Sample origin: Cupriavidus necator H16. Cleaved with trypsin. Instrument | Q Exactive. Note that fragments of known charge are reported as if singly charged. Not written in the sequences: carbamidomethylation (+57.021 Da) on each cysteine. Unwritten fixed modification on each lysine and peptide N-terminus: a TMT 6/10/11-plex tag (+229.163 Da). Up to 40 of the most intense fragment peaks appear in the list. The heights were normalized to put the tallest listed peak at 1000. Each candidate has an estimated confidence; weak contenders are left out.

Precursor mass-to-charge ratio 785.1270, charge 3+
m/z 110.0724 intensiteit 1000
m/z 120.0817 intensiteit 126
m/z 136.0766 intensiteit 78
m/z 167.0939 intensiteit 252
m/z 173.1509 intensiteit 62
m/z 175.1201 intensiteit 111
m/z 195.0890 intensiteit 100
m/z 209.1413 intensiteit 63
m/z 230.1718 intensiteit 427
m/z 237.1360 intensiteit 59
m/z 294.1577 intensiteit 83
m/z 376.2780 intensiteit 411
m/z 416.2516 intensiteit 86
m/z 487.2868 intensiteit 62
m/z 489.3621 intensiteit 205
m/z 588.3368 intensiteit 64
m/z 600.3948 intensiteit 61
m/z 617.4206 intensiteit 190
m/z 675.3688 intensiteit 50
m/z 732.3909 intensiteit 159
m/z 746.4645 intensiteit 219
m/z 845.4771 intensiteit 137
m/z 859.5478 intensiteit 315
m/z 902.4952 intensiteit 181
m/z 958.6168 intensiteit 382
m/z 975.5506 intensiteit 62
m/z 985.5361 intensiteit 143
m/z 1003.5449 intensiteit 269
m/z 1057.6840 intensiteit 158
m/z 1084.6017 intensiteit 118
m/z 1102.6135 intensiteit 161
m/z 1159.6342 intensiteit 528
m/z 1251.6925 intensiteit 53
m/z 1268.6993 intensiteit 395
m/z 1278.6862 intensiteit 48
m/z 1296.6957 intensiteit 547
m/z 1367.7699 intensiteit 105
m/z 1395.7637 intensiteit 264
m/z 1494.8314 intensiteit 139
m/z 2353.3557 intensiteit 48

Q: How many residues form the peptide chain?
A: 18 residues in total.

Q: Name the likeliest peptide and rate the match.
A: WATSGLGTVGHVVLEQIK
Confidence: high, 99%

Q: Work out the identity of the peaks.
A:
y1	376.2780
y2	489.3621
y3	617.4206
y4	746.4645
y5	859.5478
y6	958.6168
y7	1057.6840
b1	416.2516
b2	487.2868
b3	588.3368
b4	675.3688
b5	732.3909
b6	845.4771
b7	902.4952
b8	1003.5449
b9	1102.6135
b10	1159.6342
b11	1296.6957
b12	1395.7637
b13	1494.8314
y3-NH3	600.3948
b8-H2O	985.5361
b9-H2O	1084.6017
b11-H2O	1278.6862
a8	975.5506
a11	1268.6993
a12	1367.7699
int GH-CO	167.0939
int GH	195.0890
int HV-CO	209.1413
int HV	237.1360
int VGH	294.1577
imm. H	110.0724
cleaved tag	230.1718

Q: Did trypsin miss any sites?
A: No.

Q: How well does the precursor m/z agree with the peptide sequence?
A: Calc. m/z 785.1263, error +0.9 ppm.

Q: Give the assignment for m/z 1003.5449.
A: The signal at m/z 1003.5449 is annotated b8: the first 8 residues (WATSGLGT), charge 1+.